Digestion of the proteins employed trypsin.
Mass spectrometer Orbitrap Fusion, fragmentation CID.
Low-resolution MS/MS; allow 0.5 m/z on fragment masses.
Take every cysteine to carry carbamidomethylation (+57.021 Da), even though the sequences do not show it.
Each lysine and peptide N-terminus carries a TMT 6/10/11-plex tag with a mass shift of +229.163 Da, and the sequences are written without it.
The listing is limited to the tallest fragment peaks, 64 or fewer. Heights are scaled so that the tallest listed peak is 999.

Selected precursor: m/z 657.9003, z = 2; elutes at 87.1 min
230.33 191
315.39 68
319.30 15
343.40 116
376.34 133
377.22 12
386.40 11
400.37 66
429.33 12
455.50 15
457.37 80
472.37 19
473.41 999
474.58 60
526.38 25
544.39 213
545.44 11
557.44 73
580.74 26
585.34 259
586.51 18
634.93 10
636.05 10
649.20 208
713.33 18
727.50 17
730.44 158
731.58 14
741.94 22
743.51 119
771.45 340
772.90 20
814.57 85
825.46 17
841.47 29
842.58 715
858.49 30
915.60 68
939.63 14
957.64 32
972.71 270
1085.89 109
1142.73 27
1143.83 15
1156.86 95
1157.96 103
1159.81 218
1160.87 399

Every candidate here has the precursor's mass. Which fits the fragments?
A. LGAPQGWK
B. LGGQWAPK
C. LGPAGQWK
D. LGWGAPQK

Candidate B. b and y ion matches: 6 for A, 15 for B, 6 for C and 7 for D.

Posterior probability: 99%
Assigned peaks: 376.34 (y1), 473.41 (y2), 544.39 (y3), 730.44 (y4), 858.49 (y5), 915.60 (y6), 972.71 (y7), 343.40 (b1), 400.37 (b2), 457.37 (b3), 585.34 (b4), 771.45 (b5), 842.58 (b6), 939.63 (b7), 526.38 (y3-H2O), 841.47 (y5-NH3), 315.39 (a1), 429.33 (a3), 557.44 (a4), 743.51 (a5), 814.57 (a6), 649.20 (precursor-H2O++), 377.22 (y1 13C), 474.58 (y2 13C), 545.44 (y3 13C), 586.51 (b4 13C), 731.58 (y4 13C)